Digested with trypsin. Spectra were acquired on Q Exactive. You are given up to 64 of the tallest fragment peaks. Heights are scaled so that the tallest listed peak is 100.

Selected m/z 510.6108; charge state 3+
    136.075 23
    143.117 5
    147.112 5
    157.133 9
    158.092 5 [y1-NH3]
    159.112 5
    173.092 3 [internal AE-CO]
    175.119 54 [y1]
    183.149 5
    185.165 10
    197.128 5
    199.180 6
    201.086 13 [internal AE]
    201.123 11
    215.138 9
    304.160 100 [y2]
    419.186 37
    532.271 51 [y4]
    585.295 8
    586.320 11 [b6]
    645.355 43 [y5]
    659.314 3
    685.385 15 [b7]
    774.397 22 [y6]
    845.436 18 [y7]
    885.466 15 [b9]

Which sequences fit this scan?
AKIDASVAELVEER
Confidence: 99%

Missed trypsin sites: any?
Yes, 1; the enzyme did not cut after K2.

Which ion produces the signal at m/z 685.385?
Assignment for m/z 685.385: b7, i.e. the first 7 residues (AKIDASV), charge 1+.

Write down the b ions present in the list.
b6, b7 and b9.